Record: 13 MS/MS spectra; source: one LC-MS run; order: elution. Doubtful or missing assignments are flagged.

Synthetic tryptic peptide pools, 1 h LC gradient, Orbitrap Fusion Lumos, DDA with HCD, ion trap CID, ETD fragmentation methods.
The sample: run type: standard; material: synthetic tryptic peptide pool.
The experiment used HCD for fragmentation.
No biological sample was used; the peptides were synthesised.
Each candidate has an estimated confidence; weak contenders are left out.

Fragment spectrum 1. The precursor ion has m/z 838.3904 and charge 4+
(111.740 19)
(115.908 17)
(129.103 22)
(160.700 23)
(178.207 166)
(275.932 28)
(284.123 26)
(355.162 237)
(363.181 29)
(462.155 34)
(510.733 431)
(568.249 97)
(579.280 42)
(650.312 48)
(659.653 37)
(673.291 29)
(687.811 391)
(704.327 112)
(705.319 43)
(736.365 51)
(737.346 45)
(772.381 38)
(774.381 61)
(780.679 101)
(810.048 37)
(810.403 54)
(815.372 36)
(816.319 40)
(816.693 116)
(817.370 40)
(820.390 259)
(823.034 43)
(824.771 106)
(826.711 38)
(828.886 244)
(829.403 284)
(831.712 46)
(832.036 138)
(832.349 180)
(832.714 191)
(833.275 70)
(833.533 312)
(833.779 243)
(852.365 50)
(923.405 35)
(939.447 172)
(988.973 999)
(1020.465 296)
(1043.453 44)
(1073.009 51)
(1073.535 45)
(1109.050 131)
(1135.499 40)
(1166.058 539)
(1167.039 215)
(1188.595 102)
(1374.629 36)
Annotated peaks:
  988.973 b22 2+
  1166.058 b26 2+
  510.733 y11 2+
  687.811 y15 2+
  1020.465 y11
  355.162 int. PAAD
  939.447 b21 2+
  704.327 b8
  568.249 y12 2+
  1073.009 b24 2+
  852.365 y9
  650.312 y7
  737.346 y8
  705.319 b8 isotope
  579.280 y6
  1135.499 y12
  659.653 b22 3+
  810.048 b27 3+
  1374.629 y15
  923.405 y10
  284.123 int. ADP
  129.103 y1-H2O
Rank 1: RAGSSASSPPSASSSPHPSAAVPAADPADSASGSSNK (confidence 0.90)

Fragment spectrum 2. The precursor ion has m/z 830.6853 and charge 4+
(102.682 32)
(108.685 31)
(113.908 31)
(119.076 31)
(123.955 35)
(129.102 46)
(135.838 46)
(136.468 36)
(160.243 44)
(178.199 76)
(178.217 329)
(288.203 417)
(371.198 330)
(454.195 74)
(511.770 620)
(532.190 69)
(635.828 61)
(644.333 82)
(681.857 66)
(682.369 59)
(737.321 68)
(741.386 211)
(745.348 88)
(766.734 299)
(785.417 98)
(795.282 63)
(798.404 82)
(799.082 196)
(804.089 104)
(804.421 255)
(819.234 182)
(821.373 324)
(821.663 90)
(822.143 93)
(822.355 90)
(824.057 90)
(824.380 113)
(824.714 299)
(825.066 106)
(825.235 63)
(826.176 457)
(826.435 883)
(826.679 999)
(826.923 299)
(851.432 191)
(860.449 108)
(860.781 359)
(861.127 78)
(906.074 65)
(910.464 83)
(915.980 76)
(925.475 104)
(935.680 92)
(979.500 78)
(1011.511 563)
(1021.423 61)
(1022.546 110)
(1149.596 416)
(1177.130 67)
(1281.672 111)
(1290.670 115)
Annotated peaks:
  826.679 precursor-NH3 4+ isotope
  826.435 precursor-NH3 4+
  511.770 y10 2+
  1011.511 b29 3+
  826.176 precursor-H2O 4+
  288.203 y2
  1149.596 b21 2+
  371.198 y7 2+
  766.734 b21 3+
  826.923 precursor-NH3 4+ 2nd isotope
  804.421 y23 3+ isotope
  741.386 y7
  799.082 b22 3+
  851.432 y16 2+
  1281.672 b24-NH3 2+
  1022.546 y10
  860.449 b24 3+
  804.089 y23 3+
  925.475 y9
  910.464 b8
  644.333 y6
  979.500 y18 2+
  454.195 int. PPSGD
  1177.130 y22 2+
  681.857 b13 2+
  682.369 b13 2+ isotope
Rank 1: QGRPTLQEGPGLQQKPRPEAEPPSPPSGDLR (confidence 0.90)

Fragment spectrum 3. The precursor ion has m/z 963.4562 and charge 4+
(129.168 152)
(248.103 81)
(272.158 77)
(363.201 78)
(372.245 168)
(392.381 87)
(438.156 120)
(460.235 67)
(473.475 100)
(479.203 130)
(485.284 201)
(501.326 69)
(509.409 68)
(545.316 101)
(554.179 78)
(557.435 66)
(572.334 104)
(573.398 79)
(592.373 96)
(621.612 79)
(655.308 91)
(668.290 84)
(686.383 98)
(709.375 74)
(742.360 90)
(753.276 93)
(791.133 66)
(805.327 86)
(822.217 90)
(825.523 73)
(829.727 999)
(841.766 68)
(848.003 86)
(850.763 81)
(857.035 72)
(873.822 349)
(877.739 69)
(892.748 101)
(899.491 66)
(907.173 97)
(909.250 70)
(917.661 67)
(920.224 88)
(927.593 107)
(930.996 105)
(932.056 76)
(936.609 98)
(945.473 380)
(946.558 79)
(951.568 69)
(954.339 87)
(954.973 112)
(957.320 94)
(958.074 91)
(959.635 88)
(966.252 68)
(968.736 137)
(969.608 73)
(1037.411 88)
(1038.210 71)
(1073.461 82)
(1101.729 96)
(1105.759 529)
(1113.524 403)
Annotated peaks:
  945.473 y9
  957.320 b9-NH3
Rank 1: SC(cam)DSSPPQDASTPGPSSASHLC(cam)QLAAKPAPSTDSVALR (confidence 0.60); else something unlisted (confidence 0.40)

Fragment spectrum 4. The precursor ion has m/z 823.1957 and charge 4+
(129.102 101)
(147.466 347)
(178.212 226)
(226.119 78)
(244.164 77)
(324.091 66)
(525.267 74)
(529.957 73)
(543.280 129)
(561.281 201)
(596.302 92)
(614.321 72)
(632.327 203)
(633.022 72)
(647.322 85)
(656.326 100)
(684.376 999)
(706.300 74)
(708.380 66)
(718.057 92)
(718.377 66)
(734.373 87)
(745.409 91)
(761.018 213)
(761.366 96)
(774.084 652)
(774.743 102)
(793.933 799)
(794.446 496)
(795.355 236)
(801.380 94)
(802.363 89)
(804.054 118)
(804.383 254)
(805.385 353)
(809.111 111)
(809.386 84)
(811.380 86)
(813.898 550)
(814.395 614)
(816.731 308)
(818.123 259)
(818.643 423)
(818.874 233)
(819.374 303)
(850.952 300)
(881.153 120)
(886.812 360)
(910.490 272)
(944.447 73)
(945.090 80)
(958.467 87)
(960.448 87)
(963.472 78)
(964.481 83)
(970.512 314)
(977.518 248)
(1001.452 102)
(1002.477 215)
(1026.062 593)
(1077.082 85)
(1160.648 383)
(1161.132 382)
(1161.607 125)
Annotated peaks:
  684.376 y20 3+
  793.933 y15 2+
  774.084 y23 3+
  1026.062 y20 2+
  794.446 y15 2+ isotope
  1160.648 y23 2+
  1161.132 y23 2+ isotope
  886.812 y27 3+
  970.512 b11
  850.952 y16 2+
  910.490 y28 3+
  977.518 y19 2+
  632.327 b7
  561.281 b6
  543.280 b6-H2O
  129.102 y1-H2O
  718.057 y21 3+
  745.409 y14 2+
  226.119 int. PAG
  633.022 y18 3+
  614.321 b7-H2O
Rank 1: STATTVAPAGIPATPGPVNPPPPEVSNPSKPGRK (confidence 0.90)

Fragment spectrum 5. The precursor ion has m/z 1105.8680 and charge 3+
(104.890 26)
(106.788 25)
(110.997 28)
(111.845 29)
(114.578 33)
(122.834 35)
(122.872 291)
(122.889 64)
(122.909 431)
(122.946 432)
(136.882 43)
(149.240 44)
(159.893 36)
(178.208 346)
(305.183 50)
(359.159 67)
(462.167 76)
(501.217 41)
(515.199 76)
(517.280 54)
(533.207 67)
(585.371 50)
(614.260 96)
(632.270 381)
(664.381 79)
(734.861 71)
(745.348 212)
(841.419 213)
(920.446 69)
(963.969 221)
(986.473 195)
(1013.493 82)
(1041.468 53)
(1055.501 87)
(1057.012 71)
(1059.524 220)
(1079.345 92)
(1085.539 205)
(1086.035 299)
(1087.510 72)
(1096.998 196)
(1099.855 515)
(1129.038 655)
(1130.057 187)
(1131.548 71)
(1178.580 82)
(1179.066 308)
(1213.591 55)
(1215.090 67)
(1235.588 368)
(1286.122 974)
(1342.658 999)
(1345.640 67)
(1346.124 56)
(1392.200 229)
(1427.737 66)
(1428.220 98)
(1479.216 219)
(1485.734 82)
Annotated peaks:
  1342.658 y29 2+
  1286.122 y28 2+
  1129.038 y25 2+
  1099.855 precursor-H2O 3+
  632.270 b7
  1235.588 y27 2+
  1086.035 y24 2+ isotope
  1392.200 y30 2+
  963.969 y21 2+
  1059.524 b11
  841.419 y18 2+
  745.348 b8
  1085.539 y24 2+
  1428.220 y31 2+ isotope
  614.260 b7-H2O
  1055.501 y11
  1178.580 y26 2+
  1013.493 y22 2+
  515.199 b6-H2O
  462.167 b5
  1087.510 b24 2+
  734.861 y16 2+
  1057.012 y23 2+
  920.446 y20 2+
  533.207 b6
  1215.090 b27 2+
  1427.737 y31 2+
  1213.591 y13
  1041.468 b11-H2O
  305.183 y3
Rank 1: MGGTDAVITNVSGSVSSAGRPASASPAPNANADGTK (confidence 0.99)

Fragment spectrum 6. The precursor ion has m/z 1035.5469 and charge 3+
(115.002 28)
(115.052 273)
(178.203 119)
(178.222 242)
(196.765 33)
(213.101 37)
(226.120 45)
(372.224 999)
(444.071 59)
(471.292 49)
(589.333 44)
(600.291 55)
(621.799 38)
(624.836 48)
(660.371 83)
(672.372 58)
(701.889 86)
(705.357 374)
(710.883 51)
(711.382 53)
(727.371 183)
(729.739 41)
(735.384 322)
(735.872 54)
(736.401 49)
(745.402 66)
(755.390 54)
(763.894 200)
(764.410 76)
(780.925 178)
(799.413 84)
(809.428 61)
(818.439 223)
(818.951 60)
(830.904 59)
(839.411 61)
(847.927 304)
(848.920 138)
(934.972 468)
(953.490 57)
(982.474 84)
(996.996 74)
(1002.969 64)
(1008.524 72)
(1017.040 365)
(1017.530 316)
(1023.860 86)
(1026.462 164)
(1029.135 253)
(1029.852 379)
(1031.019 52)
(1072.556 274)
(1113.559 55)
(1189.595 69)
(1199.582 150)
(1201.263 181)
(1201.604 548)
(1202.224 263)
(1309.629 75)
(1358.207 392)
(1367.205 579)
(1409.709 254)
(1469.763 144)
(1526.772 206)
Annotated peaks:
  372.224 y3
  1367.205 b29 2+
  1358.207 b29-H2O 2+
  1017.040 b22 2+
  735.384 y14 2+
  1017.530 b22 2+ isotope
  1072.556 y10
  818.439 b18 2+
  1526.772 y15
  763.894 y15 2+
  780.925 b17-H2O 2+
  1469.763 y14
  701.889 b15-H2O 2+
  799.413 y16 2+
  660.371 b14 2+
  1008.524 b22-NH3 2+
  745.402 b16-H2O 2+
  809.428 b18-H2O 2+
  818.951 b18 2+ isotope
  672.372 y6
  755.390 y15-NH3 2+
  471.292 y4
  226.120 int. PQ
  589.333 b12 2+
Rank 1: IGSPPKTPVSNVAATSAGPSNVGTELNSVPQK (confidence 0.90)

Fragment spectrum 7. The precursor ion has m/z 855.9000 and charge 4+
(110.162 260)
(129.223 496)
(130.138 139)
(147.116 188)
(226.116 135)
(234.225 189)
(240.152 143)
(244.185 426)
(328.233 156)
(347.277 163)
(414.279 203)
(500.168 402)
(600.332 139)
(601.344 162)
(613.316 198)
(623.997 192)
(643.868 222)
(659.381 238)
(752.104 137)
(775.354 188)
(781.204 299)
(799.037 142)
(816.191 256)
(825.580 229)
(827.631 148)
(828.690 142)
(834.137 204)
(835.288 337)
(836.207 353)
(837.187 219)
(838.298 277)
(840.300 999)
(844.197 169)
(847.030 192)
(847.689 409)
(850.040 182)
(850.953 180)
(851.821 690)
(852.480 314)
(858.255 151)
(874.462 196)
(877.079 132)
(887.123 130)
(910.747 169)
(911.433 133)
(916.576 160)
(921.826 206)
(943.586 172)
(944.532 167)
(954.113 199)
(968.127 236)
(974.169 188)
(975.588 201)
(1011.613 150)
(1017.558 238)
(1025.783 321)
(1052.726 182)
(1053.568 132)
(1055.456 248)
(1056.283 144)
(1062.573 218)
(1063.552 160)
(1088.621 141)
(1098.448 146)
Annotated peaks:
  643.868 y12 2+
  1062.573 y10
  975.588 y9
  147.116 y1
  600.332 y11 2+
Rank 1: KEDEGVYQC(cam)HAANM(ox)VGEAESHSTVTVLDLSK (confidence 0.60); else something unlisted (confidence 0.40)

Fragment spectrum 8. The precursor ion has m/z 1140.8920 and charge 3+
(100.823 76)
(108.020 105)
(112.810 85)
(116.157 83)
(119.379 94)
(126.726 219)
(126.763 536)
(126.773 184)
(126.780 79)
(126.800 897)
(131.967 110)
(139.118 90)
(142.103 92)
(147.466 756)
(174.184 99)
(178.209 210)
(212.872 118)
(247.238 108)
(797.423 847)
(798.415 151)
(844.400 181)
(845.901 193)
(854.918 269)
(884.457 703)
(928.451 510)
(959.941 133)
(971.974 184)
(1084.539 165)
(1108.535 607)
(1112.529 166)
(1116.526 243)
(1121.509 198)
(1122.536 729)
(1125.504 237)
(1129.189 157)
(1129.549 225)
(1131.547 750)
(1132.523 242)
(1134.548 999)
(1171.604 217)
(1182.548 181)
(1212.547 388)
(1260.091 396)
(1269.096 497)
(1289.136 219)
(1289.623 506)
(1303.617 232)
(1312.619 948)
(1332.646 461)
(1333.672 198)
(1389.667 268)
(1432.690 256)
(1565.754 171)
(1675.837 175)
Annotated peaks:
  1312.619 b25 2+
  797.423 y7
  884.457 y8
  928.451 b17 2+
  1289.623 y24 2+ isotope
  1269.096 b24 2+
  1332.646 y25 2+
  1260.091 b24-H2O 2+
  1212.547 b23 2+
  854.918 b16 2+
  1432.690 y27 2+
  1116.526 b21-H2O 2+
  1125.504 b21 2+
  1303.617 b25-H2O 2+
  1289.136 y24 2+
  1171.604 y11
  845.901 b16-H2O 2+
  971.974 b18 2+
  844.400 b8
  1565.754 y15
  798.415 y7 isotope
Rank 1: NSFAHSLSPTLEHSSLFSGSYSSLSPNPLNSR (confidence 0.90)

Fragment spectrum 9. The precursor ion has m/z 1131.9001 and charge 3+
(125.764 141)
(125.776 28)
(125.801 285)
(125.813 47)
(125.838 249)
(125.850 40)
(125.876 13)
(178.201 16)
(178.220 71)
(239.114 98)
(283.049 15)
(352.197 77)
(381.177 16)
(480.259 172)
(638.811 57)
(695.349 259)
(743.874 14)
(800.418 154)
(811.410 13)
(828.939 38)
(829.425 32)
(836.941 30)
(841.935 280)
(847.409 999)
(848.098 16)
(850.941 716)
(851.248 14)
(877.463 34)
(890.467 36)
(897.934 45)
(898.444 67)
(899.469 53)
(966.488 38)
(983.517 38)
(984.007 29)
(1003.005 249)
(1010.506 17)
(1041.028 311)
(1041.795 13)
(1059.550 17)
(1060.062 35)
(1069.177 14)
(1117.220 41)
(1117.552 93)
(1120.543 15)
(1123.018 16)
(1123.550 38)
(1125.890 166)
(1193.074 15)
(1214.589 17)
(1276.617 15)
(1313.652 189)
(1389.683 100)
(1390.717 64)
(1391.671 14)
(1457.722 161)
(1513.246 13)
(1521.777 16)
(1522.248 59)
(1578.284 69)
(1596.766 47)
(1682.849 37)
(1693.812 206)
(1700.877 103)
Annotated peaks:
  847.409 y15 2+
  850.941 b16 2+
  1041.028 b20 2+
  841.935 b16-H2O 2+
  695.349 b13 2+
  1003.005 y18 2+
  1693.812 y15
  1313.652 y11
  480.259 b4
  1125.890 precursor-H2O 3+
  1457.722 y27 2+
  800.418 b15 2+
  1700.877 b16
  1389.683 b13
  239.114 b2
  352.197 b3
  1578.284 y29 2+
  898.444 y16 2+ isotope
  638.811 b12 2+
  899.469 b17 2+
  1596.766 y14
  897.934 y16 2+
  966.488 y8
  983.517 b19 2+
  1682.849 b16-H2O
  890.467 b17-H2O 2+
  1060.062 y19 2+ isotope
  984.007 b19 2+ isotope
  1059.550 y19 2+
  1010.506 b10
  1214.589 b23 2+
  381.177 int. PPAD
  1276.617 b12
  743.874 b14 2+
  1513.246 y28-NH3 2+
  811.410 b7
Rank 1: THLQPSFGAAHELPLTPPADPSYPYEFSPVK (confidence 0.90)

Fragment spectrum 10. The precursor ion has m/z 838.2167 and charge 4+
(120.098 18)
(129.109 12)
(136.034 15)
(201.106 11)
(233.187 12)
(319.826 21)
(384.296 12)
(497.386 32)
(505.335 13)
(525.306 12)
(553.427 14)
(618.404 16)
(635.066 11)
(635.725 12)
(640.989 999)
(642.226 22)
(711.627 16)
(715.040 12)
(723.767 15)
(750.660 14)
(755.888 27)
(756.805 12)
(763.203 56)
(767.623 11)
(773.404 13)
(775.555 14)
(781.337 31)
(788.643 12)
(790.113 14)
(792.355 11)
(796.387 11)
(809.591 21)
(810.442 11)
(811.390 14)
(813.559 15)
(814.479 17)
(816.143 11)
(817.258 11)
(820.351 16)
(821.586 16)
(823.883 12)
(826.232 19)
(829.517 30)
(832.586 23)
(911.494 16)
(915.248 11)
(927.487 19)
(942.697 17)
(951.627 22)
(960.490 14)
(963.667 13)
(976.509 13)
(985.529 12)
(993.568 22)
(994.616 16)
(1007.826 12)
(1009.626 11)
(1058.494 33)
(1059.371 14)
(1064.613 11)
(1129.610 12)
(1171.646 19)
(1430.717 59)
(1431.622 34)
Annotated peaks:
  1430.717 b14
  781.337 b8-NH3
  755.888 b15-NH3 2+
  993.568 y8
  1171.646 y21 2+
  911.494 b9
  960.490 b19-NH3 2+
  976.509 y8-NH3
  129.109 immonium R
  525.306 y4
Rank 1: DADSGVRPLPPLPDPGVRPLPPLPEELPRPR (confidence 0.60); else something unlisted (confidence 0.40)

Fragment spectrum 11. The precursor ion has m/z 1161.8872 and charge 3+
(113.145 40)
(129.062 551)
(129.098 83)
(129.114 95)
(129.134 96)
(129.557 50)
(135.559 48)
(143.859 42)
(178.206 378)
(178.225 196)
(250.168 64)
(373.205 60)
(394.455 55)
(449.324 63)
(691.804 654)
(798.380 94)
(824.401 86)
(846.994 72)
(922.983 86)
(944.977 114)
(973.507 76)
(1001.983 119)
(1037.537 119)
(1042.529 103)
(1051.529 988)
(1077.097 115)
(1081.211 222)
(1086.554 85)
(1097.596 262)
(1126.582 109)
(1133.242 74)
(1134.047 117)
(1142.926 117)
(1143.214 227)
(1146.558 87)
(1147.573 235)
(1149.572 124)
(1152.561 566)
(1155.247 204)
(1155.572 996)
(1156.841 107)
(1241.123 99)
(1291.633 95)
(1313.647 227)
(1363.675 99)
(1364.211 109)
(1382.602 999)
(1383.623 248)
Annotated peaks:
  1382.602 y14
  1051.529 b19 2+
  691.804 y14 2+
  1383.623 y14 isotope
  1001.983 b18 2+
  944.977 b16 2+
  1042.529 b19-H2O 2+
  798.380 y17 2+
  824.401 b14 2+
  973.507 b17 2+
Rank 1: EQPLKGEIESYLMELQGGVPSSSQDSQASSSSK (confidence 0.60); else something unlisted (confidence 0.40)

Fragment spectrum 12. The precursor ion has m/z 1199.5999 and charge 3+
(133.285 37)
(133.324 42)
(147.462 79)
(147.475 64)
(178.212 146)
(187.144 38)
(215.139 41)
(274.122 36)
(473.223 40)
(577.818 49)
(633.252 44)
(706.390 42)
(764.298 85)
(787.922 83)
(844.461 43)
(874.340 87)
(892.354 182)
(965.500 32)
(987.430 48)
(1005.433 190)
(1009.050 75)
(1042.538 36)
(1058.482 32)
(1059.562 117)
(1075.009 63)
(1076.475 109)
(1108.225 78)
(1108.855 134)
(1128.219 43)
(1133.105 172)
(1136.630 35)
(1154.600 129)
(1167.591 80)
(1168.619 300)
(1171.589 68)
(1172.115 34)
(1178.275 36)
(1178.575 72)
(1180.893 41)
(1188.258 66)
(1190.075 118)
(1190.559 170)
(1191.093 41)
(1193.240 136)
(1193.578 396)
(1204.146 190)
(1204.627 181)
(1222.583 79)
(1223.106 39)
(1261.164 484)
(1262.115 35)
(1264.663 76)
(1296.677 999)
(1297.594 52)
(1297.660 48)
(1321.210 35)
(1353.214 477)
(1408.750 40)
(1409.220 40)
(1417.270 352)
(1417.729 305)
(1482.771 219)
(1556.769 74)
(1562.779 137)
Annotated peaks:
  1296.677 y24 2+
  1261.164 y23 2+
  1353.214 y25 2+
  1193.578 precursor-H2O 3+
  1417.270 y26 2+
  1168.619 y21 2+
  1482.771 y27 2+
  1005.433 b8
  1204.146 y22 2+
  892.354 b7
  1133.105 y20 2+
  1562.779 y28 2+
  1154.600 y11
  1059.562 y19 2+
  1076.475 b9
  874.340 b7-H2O
  764.298 b6
  787.922 y14 2+
  1264.663 y24-CH4SO 2+
  1009.050 y18 2+
  1171.589 b20 2+
  577.818 y11 2+
  987.430 b8-H2O
  633.252 b5
  1128.219 y30 3+
  844.461 y15 2+
  706.390 y13 2+
  215.139 b2
  473.223 b4
  1408.750 y26-NH3 2+
  187.144 a2
  1178.275 precursor-CH4SO 3+
  1321.210 y25-CH4SO 2+
  1262.115 b22-NH3 2+
  1136.630 y11-H2O
  1058.482 b9-H2O
Rank 1: TLEEC(cam)MQIANAAFTSELLYRTPPGSPQLAM(ox)LK (confidence 0.98)

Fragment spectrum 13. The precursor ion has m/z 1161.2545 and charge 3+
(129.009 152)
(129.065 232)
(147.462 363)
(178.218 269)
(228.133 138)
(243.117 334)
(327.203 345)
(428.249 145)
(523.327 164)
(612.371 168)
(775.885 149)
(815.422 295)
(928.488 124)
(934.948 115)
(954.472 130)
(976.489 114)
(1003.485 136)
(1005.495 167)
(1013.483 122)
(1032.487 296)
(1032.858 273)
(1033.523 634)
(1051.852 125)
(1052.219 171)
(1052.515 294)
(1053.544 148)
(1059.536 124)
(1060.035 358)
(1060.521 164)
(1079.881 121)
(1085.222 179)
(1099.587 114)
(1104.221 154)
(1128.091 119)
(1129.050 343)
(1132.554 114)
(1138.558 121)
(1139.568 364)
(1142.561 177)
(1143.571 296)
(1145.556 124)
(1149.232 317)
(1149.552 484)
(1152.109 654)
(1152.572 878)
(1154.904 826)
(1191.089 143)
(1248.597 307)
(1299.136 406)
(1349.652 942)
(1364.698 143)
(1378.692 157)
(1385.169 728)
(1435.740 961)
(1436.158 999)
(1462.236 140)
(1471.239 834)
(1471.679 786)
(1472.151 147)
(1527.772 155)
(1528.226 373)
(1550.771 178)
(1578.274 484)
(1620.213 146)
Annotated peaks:
  1349.652 y25 2+
  1385.169 y26 2+
  1578.274 y30 2+
  1299.136 y24 2+
  327.203 b3
  1248.597 y23 2+
  815.422 y7
  1052.515 y30 3+
  612.371 b6
  1005.495 y18 2+
  523.327 b5-H2O
  1527.772 y29 2+
  428.249 b4
  1191.089 y22 2+
  228.133 b2
Rank 1: NLVTLATATTDAAQTLALAQDHSMDIPSQDQLK (confidence 0.90)